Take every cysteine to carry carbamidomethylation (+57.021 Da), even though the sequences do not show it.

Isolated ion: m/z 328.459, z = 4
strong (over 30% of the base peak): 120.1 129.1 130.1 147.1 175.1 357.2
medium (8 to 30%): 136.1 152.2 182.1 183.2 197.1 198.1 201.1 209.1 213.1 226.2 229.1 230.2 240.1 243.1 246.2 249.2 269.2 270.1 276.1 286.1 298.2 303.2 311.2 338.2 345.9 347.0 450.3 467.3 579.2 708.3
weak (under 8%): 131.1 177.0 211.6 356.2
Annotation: {"y1": 147.1, "y2": 246.2, "y3-NH3": 357.2, "b2-NH3": 240.1, "b4-NH3": 467.3, "y1-H2O or b2^2": 129.1, "a2 or y2-NH3": 229.1}
Putative IDs:
  KKLNKPDLQVK [0.90]
Modified residues: none | Elemental formula: C59H107N17O16 | Explained intensity: 30% | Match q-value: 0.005 | Protein match: Glutamate/aspartate import solute-binding protein (gltI, P37902) | Taxon: Escherichia coli | Precursor neutral mass: 1309.807 Da | Order not fixed by the main ion series: K1-Q9

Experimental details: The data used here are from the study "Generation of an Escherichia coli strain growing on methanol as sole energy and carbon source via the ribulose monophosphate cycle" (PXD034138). Sample species: Escherichia coli. Recorded for this sample: material: cells. Protein digestion was performed with trypsin. The instrument was Orbitrap Fusion Lumos. Fragment masses are of low resolution, good to about 0.5 m/z.